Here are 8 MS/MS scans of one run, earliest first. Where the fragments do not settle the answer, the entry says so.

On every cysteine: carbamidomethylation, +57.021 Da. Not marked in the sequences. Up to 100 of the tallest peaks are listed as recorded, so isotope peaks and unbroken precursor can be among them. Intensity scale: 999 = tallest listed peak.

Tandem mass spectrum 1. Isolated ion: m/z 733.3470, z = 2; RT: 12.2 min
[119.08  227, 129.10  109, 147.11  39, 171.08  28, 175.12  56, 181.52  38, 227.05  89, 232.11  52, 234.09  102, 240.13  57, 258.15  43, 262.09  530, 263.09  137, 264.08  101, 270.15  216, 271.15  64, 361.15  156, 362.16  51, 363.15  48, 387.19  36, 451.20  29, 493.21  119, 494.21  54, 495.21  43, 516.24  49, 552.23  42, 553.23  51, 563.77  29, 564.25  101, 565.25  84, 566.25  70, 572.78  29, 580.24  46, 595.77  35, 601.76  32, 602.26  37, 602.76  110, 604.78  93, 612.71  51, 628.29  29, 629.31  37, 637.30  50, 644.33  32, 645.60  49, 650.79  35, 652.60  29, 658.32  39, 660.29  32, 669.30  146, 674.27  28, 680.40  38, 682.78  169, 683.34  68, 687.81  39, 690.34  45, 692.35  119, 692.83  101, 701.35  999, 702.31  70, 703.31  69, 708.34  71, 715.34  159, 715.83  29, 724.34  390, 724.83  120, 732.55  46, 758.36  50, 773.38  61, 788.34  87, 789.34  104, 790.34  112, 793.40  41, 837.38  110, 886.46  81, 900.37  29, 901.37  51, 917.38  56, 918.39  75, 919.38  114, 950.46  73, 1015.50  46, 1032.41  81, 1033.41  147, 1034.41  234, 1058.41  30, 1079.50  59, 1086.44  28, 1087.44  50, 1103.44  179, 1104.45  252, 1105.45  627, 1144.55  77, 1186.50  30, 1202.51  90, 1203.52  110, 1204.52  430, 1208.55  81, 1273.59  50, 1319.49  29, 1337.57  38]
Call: KEEELEKEM[Oxidation]ER
Probability correct: 99%
Modifications: oxidation on M9; Error: +1.9 ppm; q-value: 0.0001; Neutral mass: 1464.679 Da; Order taken from the database: M9-E10
Matched peaks: 701.35 precursor-CH4SO 2+ | 724.34 precursor-H2O 2+ | 669.30 y10 2+ | 724.83 precursor-H2O 2+ isotope | 837.38 y6 | 604.78 y9 2+ | 886.46 b7 | 1208.55 y9 | 1144.55 y9-CH4SO | 950.46 y7 | 708.34 y5 | 773.38 y6-CH4SO | 1079.50 y8 | 240.13 b2-H2O | 175.12 y1 | 1273.59 y10-CH4SO | 637.30 y10-CH4SO 2+ | 758.36 b6 | 516.24 y4-CH4SO | 580.24 y4 | 1015.50 b8 | 258.15 b2 | 629.31 b5 | 387.19 b3 | 595.77 y9-H2O 2+ | 644.33 y5-CH4SO | 660.29 y10-H2O 2+ | 572.78 y9-CH4SO 2+ | 451.20 y3
Looks chimeric with: TCVADESHAGCEK [z=2] - 147.11 y1 | 262.09 b2 | 361.15 b3 | 493.21 y4 | 564.25 y5 | 788.34 y7 | 917.38 y8 | 1032.41 y9 | 1103.44 y10 | 1202.51 y11

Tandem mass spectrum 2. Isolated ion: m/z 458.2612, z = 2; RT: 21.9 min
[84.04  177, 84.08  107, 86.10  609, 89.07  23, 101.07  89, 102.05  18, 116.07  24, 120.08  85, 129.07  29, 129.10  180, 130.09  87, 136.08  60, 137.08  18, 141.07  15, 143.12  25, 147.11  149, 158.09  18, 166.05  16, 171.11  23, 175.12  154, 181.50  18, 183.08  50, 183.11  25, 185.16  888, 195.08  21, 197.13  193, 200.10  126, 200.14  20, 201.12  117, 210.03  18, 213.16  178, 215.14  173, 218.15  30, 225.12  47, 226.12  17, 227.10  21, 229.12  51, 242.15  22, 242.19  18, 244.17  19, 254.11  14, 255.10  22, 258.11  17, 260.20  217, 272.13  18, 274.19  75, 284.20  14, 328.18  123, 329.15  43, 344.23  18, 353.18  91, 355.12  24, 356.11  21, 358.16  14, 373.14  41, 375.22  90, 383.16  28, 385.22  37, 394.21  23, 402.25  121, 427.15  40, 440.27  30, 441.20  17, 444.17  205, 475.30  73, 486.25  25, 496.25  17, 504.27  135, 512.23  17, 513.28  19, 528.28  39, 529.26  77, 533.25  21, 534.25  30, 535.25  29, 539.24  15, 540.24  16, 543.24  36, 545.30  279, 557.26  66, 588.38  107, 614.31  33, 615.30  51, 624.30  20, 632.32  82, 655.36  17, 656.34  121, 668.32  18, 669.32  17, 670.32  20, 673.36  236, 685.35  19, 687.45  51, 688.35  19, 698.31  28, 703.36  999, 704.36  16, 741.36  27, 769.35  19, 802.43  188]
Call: LVAQEDIK
Probability correct: 99%
Modifications: none; Error: +0.6 ppm; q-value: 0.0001; Neutral mass: 914.508 Da; Order taken from the database: none
Matched peaks: 703.36 y6 | 185.16 a2 | 86.10 Imm-L/I | 260.20 y2 | 444.17 int. AQED | 802.43 y7 | 129.10 y1-H2O | 213.16 b2 | 84.04 Imm-E-H2O | 147.11 y1 | 504.27 y4 | 200.10 int. AQ | 201.12 int. DI-CO | 84.08 Imm-K-NH3 | 375.22 y3 | 101.07 Imm-Q | 130.09 y1-NH3 | 632.32 y5 | 229.12 int. DI | 615.30 y5-NH3 | 329.15 int. AQE | 373.14 int. QED | 614.31 y5-H2O | 143.12 int. VA-CO | 486.25 y4-H2O | 355.12 int. QED-H2O | 171.11 int. VA | 685.35 y6-H2O | 102.05 Imm-E | 242.19 y2-H2O | 258.11 int. QE | 704.36 y6 isotope | 358.16 int. EDI | 284.20 b3

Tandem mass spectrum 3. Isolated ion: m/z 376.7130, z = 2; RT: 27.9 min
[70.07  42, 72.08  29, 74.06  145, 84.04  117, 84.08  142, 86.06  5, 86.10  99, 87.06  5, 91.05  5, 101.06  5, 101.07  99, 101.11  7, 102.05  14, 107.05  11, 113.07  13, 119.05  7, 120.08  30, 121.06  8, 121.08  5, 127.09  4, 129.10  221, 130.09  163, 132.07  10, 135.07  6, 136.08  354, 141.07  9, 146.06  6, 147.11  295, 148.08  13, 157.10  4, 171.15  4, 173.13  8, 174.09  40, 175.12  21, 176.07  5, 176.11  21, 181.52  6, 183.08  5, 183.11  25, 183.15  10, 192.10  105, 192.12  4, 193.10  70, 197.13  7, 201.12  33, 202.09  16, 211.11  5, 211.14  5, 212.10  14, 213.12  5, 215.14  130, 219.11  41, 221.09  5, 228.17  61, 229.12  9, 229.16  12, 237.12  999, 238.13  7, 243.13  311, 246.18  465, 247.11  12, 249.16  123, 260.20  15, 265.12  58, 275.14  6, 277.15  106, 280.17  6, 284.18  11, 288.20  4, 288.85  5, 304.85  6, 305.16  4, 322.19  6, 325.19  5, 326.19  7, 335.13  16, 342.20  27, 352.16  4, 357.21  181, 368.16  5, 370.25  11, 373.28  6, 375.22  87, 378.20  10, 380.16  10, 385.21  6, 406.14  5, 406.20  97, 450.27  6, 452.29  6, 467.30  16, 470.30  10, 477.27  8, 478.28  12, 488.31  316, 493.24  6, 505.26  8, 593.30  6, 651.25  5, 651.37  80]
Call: no peptide assigned
Neutral mass: 751.411 Da

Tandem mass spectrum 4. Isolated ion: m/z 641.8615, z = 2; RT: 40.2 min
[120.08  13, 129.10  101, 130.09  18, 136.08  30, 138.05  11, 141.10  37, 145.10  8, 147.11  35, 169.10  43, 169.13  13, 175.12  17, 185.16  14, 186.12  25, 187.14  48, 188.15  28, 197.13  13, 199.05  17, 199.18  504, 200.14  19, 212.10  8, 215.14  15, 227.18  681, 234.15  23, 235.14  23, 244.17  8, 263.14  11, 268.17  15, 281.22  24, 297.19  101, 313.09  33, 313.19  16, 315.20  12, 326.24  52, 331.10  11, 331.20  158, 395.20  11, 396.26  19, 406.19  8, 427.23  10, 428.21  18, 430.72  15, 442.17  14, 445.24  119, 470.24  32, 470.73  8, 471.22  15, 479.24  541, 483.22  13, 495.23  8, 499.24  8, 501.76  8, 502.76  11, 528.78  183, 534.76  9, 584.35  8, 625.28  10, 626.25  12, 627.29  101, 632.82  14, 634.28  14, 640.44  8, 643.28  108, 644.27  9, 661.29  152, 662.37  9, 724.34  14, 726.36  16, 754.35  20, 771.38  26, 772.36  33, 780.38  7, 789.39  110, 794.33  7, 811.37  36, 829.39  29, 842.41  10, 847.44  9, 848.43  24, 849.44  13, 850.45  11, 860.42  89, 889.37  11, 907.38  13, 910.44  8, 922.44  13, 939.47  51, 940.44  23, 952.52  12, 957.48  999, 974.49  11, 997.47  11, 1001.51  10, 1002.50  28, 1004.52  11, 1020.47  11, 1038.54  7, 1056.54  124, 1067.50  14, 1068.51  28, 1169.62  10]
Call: ILVPDFHQSVK
Probability correct: 99%
Modifications: none; Error: +0.3 ppm; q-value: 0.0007; Neutral mass: 1281.708 Da; Order taken from the database: D5-V10
Matched peaks: 957.48 y8 | 227.18 b2 | 479.24 y8 2+ | 199.18 a2 | 528.78 y9 2+ | 1056.54 y9 | 129.10 y1-H2O | 860.42 y7 | 326.24 b3 | 939.47 y8-H2O | 147.11 y1 | 470.24 y8-H2O 2+ | 940.44 y8-NH3 | 130.09 y1-NH3 | 430.72 y7 2+ | 169.13 int. VP-CO | 120.08 Imm-F | 197.13 int. VP | 315.20 y3-H2O | 1169.62 y10 | 842.41 y7-H2O | 625.28 int. PDFHQ | 470.73 y8-NH3 2+ | 1038.54 y9-H2O

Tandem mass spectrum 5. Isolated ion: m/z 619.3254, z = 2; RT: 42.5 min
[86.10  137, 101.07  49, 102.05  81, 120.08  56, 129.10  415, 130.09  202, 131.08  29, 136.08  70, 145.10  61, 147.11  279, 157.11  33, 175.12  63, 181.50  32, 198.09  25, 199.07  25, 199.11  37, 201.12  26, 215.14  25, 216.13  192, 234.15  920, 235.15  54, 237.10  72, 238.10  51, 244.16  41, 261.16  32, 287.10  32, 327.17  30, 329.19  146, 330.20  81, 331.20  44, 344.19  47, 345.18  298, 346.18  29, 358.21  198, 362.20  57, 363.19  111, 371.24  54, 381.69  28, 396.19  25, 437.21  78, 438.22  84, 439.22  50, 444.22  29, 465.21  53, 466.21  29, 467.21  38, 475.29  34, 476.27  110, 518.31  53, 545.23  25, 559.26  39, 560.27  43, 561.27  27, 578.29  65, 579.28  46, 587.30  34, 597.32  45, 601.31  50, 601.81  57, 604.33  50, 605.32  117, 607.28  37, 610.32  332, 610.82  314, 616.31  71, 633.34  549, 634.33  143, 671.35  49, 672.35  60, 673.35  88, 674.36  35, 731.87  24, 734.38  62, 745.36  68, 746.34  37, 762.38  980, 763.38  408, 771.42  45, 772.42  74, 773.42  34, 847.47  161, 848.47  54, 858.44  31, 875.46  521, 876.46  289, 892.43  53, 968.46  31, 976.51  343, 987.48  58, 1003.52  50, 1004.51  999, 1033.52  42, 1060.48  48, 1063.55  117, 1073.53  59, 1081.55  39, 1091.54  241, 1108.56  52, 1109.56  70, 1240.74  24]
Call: not identified
Neutral mass: 1236.636 Da
Seems to contain ions of: RLTFDEIQSK [z=2] - 147.11 y1 | 234.15 y2 | 362.20 y3 | 371.24 b3 | 475.29 y4 | 518.31 b4 | 604.33 y5 | 633.34 b5 | 762.38 b6 | 875.46 b7 | 1003.52 b8

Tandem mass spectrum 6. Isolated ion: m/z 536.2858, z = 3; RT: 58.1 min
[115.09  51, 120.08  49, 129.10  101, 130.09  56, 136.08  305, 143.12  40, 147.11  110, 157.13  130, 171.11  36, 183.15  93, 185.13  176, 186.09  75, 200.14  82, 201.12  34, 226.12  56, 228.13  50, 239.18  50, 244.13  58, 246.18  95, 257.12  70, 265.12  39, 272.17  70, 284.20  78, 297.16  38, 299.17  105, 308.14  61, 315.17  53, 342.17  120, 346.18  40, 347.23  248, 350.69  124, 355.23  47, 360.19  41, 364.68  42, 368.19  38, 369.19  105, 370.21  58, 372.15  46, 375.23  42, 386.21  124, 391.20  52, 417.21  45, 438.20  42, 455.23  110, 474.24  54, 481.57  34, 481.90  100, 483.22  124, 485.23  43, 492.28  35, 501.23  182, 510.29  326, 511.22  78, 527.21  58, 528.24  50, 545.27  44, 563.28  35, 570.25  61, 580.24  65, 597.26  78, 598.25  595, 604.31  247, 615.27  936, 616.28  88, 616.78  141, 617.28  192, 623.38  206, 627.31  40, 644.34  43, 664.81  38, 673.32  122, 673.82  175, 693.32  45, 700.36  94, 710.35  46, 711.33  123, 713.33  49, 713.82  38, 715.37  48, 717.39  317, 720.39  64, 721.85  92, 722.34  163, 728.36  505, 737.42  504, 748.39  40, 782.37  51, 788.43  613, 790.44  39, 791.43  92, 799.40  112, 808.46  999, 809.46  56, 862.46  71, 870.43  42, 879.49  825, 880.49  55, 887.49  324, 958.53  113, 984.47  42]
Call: DKAADNIAANLYTVK
Probability correct: 99%
Modifications: none; Error: -0.4 ppm; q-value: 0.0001; Neutral mass: 1605.836 Da; Order taken from the database: D1-K2
Matched peaks: 808.46 y7 | 615.27 b6 | 879.49 y8 | 598.25 b6-NH3 | 728.36 b7 | 737.42 y6 | 510.29 y4 | 136.08 Imm-Y | 347.23 y3 | 623.38 y5 | 501.23 b5 | 185.13 int. IA | 157.13 int. IA-CO | 386.21 b4 | 483.22 b5-H2O | 711.33 b7-NH3 | 799.40 b8 | 147.11 y1 | 299.17 int. NIA | 129.10 y1-H2O | 246.18 y2 | 700.36 a7 | 791.43 y7-NH3 | 616.28 b6 isotope | 200.14 int. KA | 597.26 b6-H2O | 186.09 int. AN | 862.46 y8-NH3 | 257.12 int. AAN | 720.39 y6-NH3 | 308.14 b6 2+ | 244.13 b2 | 370.21 int. NIAA | 226.12 b2-H2O | 809.46 y7 isotope | 130.09 y1-NH3 | 880.49 y8 isotope | 315.17 b3 | 391.20 b8-H2O 2+ | 782.37 b8-NH3 | 228.13 int. NI | 372.15 int. AADN | 710.35 b7-H2O | 984.47 b10 | 364.68 b7 2+ | 870.43 b9 | 790.44 y7-H2O | 265.12 int. YT | 297.16 b3-H2O | 368.19 b4-H2O | 492.28 y4-H2O | 201.12 int. TV

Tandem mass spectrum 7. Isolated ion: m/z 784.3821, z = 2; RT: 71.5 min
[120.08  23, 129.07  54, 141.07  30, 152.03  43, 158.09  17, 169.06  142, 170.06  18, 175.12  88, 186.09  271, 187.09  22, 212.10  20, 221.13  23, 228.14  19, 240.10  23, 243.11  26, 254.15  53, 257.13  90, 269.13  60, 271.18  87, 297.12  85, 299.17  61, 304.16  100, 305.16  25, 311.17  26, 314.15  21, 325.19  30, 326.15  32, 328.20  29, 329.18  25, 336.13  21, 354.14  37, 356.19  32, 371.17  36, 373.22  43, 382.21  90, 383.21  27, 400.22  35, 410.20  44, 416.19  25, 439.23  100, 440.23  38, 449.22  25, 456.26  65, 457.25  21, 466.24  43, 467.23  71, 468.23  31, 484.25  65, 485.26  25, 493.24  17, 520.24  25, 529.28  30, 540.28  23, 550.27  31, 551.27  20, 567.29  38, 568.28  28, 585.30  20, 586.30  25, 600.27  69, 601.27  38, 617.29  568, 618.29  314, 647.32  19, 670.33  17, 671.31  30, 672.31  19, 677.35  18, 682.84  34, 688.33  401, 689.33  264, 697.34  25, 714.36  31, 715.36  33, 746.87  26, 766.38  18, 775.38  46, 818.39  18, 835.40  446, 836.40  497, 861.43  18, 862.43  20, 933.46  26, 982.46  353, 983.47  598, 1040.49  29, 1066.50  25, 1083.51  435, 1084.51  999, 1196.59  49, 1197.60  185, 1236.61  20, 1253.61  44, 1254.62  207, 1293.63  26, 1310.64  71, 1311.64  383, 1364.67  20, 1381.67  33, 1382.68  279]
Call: unidentified
Neutral mass: 1566.750 Da
Seems to contain ions of: GQAGGLTFFAPSEER [z=2] - 175.12 y1 | 186.09 b2 | 257.13 b3 | 304.16 y2 | 314.15 b4 | 371.17 b5 | 484.25 b6 | 520.24 y4 | 585.30 b7 | 617.29 y5 | 688.33 y6 | 835.40 y7 | 982.46 y8 | 1083.51 y9 | 1196.59 y10 | 1253.61 y11 | 1310.64 y12 | 1381.67 y13

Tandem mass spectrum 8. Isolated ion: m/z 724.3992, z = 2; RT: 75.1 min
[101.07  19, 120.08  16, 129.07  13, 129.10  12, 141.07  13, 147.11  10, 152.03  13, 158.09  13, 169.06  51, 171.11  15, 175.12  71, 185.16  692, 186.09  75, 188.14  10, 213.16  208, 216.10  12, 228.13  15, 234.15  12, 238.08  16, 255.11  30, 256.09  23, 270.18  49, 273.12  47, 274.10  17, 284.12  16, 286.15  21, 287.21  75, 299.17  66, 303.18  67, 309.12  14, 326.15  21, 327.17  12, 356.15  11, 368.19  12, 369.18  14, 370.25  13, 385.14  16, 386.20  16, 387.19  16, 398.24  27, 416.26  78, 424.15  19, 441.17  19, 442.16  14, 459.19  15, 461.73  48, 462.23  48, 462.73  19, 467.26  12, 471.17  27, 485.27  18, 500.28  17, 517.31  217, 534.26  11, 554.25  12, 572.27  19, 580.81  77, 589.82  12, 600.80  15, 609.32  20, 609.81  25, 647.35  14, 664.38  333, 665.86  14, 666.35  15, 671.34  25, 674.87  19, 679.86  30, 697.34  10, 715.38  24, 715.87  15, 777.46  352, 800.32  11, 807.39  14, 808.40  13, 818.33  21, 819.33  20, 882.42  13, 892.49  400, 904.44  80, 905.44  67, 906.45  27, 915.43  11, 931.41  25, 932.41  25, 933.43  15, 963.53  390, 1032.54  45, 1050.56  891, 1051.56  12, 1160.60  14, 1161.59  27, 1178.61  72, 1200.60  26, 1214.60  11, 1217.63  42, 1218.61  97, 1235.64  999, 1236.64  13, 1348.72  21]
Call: VIGQSADLFTLQR
Probability correct: 99%
Modifications: none; Error: +0.5 ppm; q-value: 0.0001; Neutral mass: 1446.784 Da; Order taken from the database: none
Matched peaks: 1235.64 y11 | 1050.56 y9 | 185.16 a2 | 892.49 y7 | 963.53 y8 | 777.46 y6 | 664.38 y5 | 517.31 y4 | 213.16 b2 | 1218.61 y11-NH3 | 416.26 y3 | 580.81 y10-H2O 2+ | 186.09 int. GQ | 1178.61 y10 | 175.12 y1 | 303.18 y2 | 299.17 int. IGQ | 270.18 b3 | 273.12 int. GQS | 1032.54 b10 | 1217.63 y11-H2O | 255.11 int. GQS-H2O | 1161.59 y10-NH3 | 398.24 b4 | 671.34 b7 | 609.81 y11-NH3 2+ | 256.09 int. SAD-H2O | 286.15 y2-NH3 | 1348.72 y12 | 609.32 y11-H2O 2+ | 101.07 Imm-Q | 674.87 y12 2+ | 485.27 b5 | 500.28 y4-NH3 | 274.10 int. SAD | 386.20 int. IGQS | 120.08 Imm-F | 387.19 int. SADL | 171.11 int. IG | 666.35 y12-NH3 2+ | 665.86 y12-H2O 2+ | 647.35 y5-NH3 | 1160.60 y10-H2O | 158.09 y1-NH3 | 1236.64 y11 isotope | 370.25 a4 | 1051.56 y9 isotope | 467.26 b5-H2O | 216.10 int. QS | 589.82 y10 2+

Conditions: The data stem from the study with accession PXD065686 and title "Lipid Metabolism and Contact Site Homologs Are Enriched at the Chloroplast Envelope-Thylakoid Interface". The sample material stems from Lathyrus oleraceus. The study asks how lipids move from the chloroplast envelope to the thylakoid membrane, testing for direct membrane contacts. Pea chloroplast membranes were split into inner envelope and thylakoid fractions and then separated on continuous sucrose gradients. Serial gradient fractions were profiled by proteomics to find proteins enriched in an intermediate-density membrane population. Recorded for this sample: material: chloroplast membrane fraction; extract: sucrose gradient membrane fraction, in-gel tryptic digest. Cleavage enzyme: trypsin. Data acquired on Orbitrap Eclipse.